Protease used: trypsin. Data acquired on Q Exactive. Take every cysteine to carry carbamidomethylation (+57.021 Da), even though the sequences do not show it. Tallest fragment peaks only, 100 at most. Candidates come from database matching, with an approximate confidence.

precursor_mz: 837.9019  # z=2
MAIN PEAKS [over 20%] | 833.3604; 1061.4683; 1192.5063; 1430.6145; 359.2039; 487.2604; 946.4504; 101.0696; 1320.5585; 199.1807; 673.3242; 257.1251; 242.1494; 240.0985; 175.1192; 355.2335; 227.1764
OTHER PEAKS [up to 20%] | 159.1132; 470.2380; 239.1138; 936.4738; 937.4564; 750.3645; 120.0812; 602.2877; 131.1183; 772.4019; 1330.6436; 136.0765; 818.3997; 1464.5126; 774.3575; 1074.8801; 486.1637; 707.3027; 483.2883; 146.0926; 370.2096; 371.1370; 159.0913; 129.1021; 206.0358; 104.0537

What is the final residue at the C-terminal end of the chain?
Arginine, symbol R.

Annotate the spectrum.
imm. Q 101.0696, imm. M 104.0537, y1 175.1192, a2 199.1807, b2 227.1764, internal-LQ 242.1494, internal-QQ 257.1251, b3 355.2335, y3 359.2039, internal-LQQ 370.2096, y4-NH3 470.2380, b4 483.2883, y4 487.2604, y5 602.2877, y6 673.3242, y7 833.3604, y8 946.4504, y9 1061.4683, y10 1192.5063, y11 1320.5585, y12-H2O 1430.6145

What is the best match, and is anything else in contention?
LLQQMDICADQPSR (confidence 99%)

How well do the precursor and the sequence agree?
Against the calculated m/z of 837.9005, the error is +1.6 ppm.

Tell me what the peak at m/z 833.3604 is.
The peak at m/z 833.3604 comes from y7, that is, the last 7 residues (CADQPSR), charge 1+.